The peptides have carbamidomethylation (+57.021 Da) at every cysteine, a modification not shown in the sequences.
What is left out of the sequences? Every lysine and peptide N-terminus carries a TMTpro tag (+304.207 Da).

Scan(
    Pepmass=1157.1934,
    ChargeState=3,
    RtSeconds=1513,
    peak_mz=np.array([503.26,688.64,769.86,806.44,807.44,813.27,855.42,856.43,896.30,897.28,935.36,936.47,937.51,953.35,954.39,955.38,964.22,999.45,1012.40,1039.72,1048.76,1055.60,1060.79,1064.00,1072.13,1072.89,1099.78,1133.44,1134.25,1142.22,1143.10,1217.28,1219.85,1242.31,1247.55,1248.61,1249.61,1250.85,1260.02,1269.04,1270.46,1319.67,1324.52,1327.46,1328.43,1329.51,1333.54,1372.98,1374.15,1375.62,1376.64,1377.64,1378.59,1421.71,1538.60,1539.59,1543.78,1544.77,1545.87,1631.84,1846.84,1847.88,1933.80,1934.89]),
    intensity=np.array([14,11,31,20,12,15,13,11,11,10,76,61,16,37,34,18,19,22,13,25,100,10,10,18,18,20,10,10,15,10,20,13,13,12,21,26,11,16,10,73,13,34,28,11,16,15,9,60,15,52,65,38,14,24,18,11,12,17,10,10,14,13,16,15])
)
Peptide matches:
* ANSTQEPSQQPASSGASPLSASEGPES[+79.9663]PGSSR, 0.85
* other, 0.15
Mods: phosphorylation on S27 | Chemical formula: C131[13C]7H223N40[15N]2O60P | Monoisotopic mass: 3468.5603 Da | Error: -0.6 ppm | Explained intensity: 27% | Bond coverage: 12 of 31 | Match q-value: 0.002 | Protein: PDZ and LIM domain protein 5 (Pdlim5, Q8CI51) | Position in protein: 306-337 | Stretches of unproven order: A1-Q5, S8-Q9, S13-A16, S17-L19, S20-E23, P25-S27, P28-R32
Annotated peaks:
935.36 b6
1375.62 b10
953.35 y9
999.45 y21^2
1247.55 b9
806.44 b5
964.22 y20^2
1538.60 y31-H2O^2
1072.13 b19^2
813.27 y16^2
503.26 y5
1219.85 y25^2
855.42 y9-H3PO4
1543.78 b12
807.44 b5 isotope
1327.46 y13
896.30 y8
1142.22 b21-H2O^2

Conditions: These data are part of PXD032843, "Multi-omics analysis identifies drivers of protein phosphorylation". The sample was taken from Mus musculus. The study asks which genetic factors drive protein phosphorylation across genetically diverse mice. Heart, kidney and liver from one male and one female mouse of each of 58 Collaborative Cross strains were profiled for proteins, phosphopeptides and transcripts. Phosphorylation QTL were mapped and mediation analysis identified kinases and other regulators. Each run is a TMT multiplex of many mice. Sample conditions: strain: Collaborative Cross strains (mixed in multiplex); material: kidney; treatment: fasted 6 hours; extract: Fe-NTA phosphopeptide enrichment; multiplexed samples: male and female mice of 58 Collaborative Cross strains plus pooled reference. Protease: trypsin. These are CID spectra. Fragment masses are of low resolution, good to about 0.5 m/z.